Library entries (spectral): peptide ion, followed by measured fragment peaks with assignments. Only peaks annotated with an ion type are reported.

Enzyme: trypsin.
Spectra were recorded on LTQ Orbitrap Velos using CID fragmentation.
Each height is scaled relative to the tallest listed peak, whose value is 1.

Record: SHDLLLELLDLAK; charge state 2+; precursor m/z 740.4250
225.0977[0.14] = b2
322.1141[0.13] = b3-H2O
331.2334[0.15] = y3
340.1243[0.24] = b3
425.2159[0.06] = a4
446.2598[0.70] = y4
453.2083[0.36] = b4
538.2964[0.08] = a5
548.2771[0.08] = b5-H2O
559.3445[0.32] = y5
566.2932[0.82] = b5
661.3723[0.08] = b6-H2O
667.3697[0.04] = b12^2
672.4294[0.35] = y6
679.3759[0.58] = b6
696.9079[0.10] = y12^2
801.4711[0.63] = y7
808.4147[0.30] = b7
914.5540[1.00] = y8
921.5033[0.30] = b8
1027.6394[0.60] = y9
1034.5909[0.61] = b9
1140.7233[0.39] = y10
1149.6184[0.23] = b10
1255.7505[0.81] = y11
1262.7019[0.10] = b11
1333.7340[0.15] = b12
Est. probability: 99%

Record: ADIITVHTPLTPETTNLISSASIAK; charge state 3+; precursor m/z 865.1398
418.2659[0.25] = y4
489.3030[0.09] = y5
572.8201[0.08] = b11-H2O^2
576.3347[0.31] = y6
581.8245[0.13] = b11^2
663.3662[0.71] = y7
707.3803[0.14] = y14-H2O^2
707.8760[0.18] = y14-NH3^2
716.3866[1.00] = y14^2
766.9144[0.14] = y15^2
776.4514[0.81] = y8
786.9171[0.12] = b15-H2O^2
843.9346[0.13] = b16-H2O^2
889.5410[0.16] = y9
900.4799[0.22] = b17-H2O^2
909.4849[0.74] = b17^2
922.4965[0.10] = y18^2
966.0278[0.48] = b18^2
1000.5336[0.24] = b19-H2O^2
1003.5715[0.14] = y10
1044.0570[0.07] = b20-H2O^2
1053.0549[0.06] = b20^2
1061.5876[0.10] = b10
1079.5713[0.21] = b21-H2O^2
1088.5750[0.27] = b21^2
1104.6235[0.07] = y11
1132.0946[0.14] = b22^2
1144.6390[0.11] = b11-H2O
1162.6482[0.60] = b11
1179.6316[0.43] = b23-H2O^2
1188.6356[0.74] = b23^2
1215.1603[0.08] = b24-H2O^2
1215.6517[0.14] = b24-NH3^2
1224.1514[0.22] = b24^2
1431.7747[0.11] = y14
Est. probability: 98%

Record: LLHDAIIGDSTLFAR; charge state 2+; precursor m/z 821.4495
346.2217[0.03] = b3-H2O
364.2339[0.10] = b3
393.2235[0.11] = y3
437.2107[0.05] = int. LHDA
479.2606[0.10] = b4
506.3095[0.05] = y4
522.3016[0.03] = a5
550.2967[0.58] = b5
607.3582[0.06] = y5
631.3214[0.10] = y12-NH3^2
635.3872[0.06] = a6
645.3752[0.03] = b6-H2O
663.3810[0.78] = b6
694.3864[0.21] = y6
699.3549[0.05] = y13-H2O^2
699.8607[0.05] = y13-H2O^2 iso1
708.3658[0.97] = y13^2
748.4736[0.04] = a7
764.9122[0.03] = y14^2
765.4121[0.05] = y14^2 iso1
776.4649[0.82] = b7
809.4133[0.24] = y7
833.4877[0.11] = b8
848.4283[0.03] = y8-H2O
866.4359[1.00] = y8
948.5117[0.12] = b9
979.5190[0.78] = y9
1092.6045[0.29] = y10
1163.6385[0.18] = y11
1249.6783[0.09] = b12
1278.6671[0.20] = y12
1396.7321[0.06] = b13
1467.7720[0.04] = b14
Est. probability: 99%

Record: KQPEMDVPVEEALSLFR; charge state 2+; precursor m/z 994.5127
473.1709[0.05] = int. PEMD
522.3051[0.08] = y4
572.2404[0.12] = int. PEMDV
706.4267[0.05] = y6
712.3001[0.04] = b6-NH3
729.3244[0.17] = b6
810.3817[0.04] = b7-H2O
811.3698[0.05] = b7-NH3
828.3914[0.23] = b7
835.4594[0.09] = y7
866.4339[0.33] = y15^2
921.4592[0.27] = y16-H2O^2
964.5217[0.05] = y8
1153.5416[0.04] = b10
1160.6333[1.00] = y10
1259.7220[0.26] = y11
1374.7368[0.11] = y12
1466.7146[0.03] = b13
1505.7689[0.09] = y13
1713.8579[0.03] = y15-H2O
1731.8579[0.56] = y15
Est. probability: 99%